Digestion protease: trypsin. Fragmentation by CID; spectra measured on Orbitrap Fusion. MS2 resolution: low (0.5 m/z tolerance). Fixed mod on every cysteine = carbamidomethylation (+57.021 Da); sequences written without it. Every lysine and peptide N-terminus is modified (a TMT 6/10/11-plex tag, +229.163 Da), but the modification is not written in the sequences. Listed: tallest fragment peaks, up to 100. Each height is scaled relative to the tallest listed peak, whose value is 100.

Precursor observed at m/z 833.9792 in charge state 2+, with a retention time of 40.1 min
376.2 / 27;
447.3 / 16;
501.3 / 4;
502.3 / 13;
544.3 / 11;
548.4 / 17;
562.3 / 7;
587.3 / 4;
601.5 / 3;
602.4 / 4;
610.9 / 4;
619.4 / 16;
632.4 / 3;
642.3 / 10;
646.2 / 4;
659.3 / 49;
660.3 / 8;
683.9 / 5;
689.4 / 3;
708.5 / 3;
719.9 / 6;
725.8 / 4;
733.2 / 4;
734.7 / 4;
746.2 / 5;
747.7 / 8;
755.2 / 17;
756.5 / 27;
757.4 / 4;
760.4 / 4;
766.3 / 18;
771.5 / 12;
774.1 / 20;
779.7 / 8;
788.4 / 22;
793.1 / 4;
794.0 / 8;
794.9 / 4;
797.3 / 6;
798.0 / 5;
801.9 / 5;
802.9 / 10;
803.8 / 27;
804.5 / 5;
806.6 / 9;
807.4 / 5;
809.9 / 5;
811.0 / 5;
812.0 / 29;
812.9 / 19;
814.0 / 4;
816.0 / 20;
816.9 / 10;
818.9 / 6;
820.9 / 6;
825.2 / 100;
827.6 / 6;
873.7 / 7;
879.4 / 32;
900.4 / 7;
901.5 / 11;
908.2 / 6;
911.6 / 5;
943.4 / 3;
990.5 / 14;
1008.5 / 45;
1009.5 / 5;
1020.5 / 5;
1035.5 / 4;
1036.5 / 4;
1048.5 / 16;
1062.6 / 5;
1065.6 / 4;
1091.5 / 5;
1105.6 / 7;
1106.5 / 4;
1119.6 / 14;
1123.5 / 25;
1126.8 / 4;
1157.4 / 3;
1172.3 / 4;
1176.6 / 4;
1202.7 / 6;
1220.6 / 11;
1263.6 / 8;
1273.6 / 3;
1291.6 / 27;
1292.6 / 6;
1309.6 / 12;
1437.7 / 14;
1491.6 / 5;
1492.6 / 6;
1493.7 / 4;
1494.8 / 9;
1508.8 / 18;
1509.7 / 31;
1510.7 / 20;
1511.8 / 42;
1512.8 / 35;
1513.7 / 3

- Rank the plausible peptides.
  ASRDEIFATAK
Confidence: firm, 99%

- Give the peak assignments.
  376.2 y1; 447.3 y2; 544.3 b3; 548.4 y3; 562.3 y8^2+; 619.4 y4; 642.3 b4-NH3; 659.3 b4; 660.3 b4 iso1; 683.9 y10^2+; 766.3 y5; 788.4 b5; 825.2 p-H2O^2+; 879.4 y6; 901.5 b6; 990.5 y7-H2O; 1008.5 y7; 1009.5 y7 iso1; 1020.5 a7; 1048.5 b7; 1105.6 y8-H2O; 1119.6 b8; 1123.5 y8; 1202.7 b9-H2O; 1220.6 b9; 1263.6 a10; 1273.6 b10-H2O; 1291.6 b10; 1292.6 b10 iso1

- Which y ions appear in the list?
  y1, y2, y3, y4, y5, y6, y7, y8 and y10.

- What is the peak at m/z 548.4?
  The annotation at m/z 548.4 is y3, which stands for the last 3 residues (TAK), charge 1+.

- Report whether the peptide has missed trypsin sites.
  1 left uncut: after R3.

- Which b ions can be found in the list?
  b3, b4, b5, b6, b7, b8, b9 and b10.